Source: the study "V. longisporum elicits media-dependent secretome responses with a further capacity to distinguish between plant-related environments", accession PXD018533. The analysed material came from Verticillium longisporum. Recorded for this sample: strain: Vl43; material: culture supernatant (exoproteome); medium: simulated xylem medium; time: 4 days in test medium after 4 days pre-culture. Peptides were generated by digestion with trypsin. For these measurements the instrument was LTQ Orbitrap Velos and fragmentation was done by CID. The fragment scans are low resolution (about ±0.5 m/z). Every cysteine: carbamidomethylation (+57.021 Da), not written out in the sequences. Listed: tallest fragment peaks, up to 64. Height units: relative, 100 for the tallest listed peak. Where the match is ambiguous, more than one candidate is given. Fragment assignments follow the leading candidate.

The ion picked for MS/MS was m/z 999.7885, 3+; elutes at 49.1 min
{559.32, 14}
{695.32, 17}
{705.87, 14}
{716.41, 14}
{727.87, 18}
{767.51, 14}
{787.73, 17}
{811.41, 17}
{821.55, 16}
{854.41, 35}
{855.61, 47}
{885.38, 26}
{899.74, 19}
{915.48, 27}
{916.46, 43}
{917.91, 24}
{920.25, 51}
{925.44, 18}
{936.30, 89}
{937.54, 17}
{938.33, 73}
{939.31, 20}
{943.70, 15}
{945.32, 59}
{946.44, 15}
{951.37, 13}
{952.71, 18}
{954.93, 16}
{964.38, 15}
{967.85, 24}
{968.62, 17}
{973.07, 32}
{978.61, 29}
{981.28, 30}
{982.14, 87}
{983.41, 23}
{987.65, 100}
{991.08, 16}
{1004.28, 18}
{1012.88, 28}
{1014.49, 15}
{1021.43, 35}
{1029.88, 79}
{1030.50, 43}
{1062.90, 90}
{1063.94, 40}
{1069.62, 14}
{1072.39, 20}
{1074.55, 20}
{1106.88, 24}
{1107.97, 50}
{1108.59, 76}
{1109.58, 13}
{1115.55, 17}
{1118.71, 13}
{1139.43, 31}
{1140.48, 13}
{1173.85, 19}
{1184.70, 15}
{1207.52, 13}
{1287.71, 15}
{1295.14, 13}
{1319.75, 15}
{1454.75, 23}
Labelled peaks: 855.61 y8, 1069.62 y10, 945.32 y18²⁺, 1030.50 y20²⁺, 938.33 b9, 1108.59 b11, 1072.39 b21²⁺, 1115.55 b22²⁺, 939.31 b9+i, 1109.58 b11+i
Leading candidate: AYGMTSDLVGINSNYGDVATISN(+0.98)SCGTTK
Reliability: 50%
Could also be: AYGMTSDLVGINSN(+0.98)YGDVATISNSCGTTK 20%; AYGMTSDLVGIN(+0.98)SNYGDVATISNSCGTTK 5%; something unlisted 25%
Neutral mass: 2996.344 Da